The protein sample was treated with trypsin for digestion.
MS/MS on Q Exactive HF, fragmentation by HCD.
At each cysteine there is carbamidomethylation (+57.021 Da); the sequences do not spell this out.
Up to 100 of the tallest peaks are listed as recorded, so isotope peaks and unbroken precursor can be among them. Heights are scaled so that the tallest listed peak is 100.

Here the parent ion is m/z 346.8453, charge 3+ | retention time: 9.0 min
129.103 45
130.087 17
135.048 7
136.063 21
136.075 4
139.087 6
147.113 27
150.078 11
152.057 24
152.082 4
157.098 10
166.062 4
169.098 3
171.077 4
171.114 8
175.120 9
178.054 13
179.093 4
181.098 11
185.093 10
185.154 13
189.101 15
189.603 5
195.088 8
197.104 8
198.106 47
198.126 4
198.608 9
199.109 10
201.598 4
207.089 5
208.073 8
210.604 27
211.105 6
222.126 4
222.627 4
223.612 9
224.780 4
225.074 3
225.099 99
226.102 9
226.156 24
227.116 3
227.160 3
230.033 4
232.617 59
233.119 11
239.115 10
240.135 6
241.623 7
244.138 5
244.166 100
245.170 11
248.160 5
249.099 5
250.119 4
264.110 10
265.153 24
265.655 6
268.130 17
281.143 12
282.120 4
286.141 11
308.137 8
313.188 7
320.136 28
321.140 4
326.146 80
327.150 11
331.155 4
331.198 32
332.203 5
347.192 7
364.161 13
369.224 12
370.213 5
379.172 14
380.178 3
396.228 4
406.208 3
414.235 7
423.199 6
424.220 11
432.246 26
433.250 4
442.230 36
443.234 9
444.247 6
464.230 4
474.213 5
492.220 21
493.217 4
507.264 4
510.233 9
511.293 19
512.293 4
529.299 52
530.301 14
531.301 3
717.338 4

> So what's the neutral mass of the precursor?
Taking the proton mass 1.00728 off the m/z and then multiplying by 3 gives 1037.514 Da.

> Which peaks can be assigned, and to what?
mz,ion
147.11,y(1)
244.17,y(2)
331.20,y(3)
432.25,y(4)
529.30,y(5)
265.15,y(5)^2
225.10,b(2)
326.15,b(3)
423.20,b(4)
510.23,b(5)
129.10,y(1)-H2O
130.09,y(1)-NH3
226.16,y(2)-H2O
313.19,y(3)-H2O
157.10,y(3)-H2O^2
414.24,y(4)-H2O
511.29,y(5)-H2O
207.09,b(2)-H2O
308.14,b(3)-H2O
492.22,b(5)-H2O
197.10,a(2)
171.11,internal-TP-CO
181.10,internal-TP-H2O
185.09,internal-PS
199.11,internal-TP
239.12,internal-HT
268.13,internal-TPS-H2O
286.14,internal-TPS
226.10,b(2) M+1
227.16,y(2)-H2O M+1
245.17,y(2) M+1
265.66,y(5)^2 M+1
327.15,b(3) M+1
332.20,y(3) M+1
433.25,y(4) M+1
512.29,y(5)-H2O M+1
530.30,y(5) M+1
531.30,y(5) M+2

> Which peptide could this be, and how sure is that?
1. SHTPSPTSPK - 99%

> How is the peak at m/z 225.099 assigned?
What appears at m/z 225.099 is b(2), namely the first 2 residues (SH), charge 1+.

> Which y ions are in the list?
y1, y2, y3, y4 and y5.

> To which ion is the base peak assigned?
The identity of the m/z 244.166 peak is y(2): the last 2 residues (PK), charge 1+.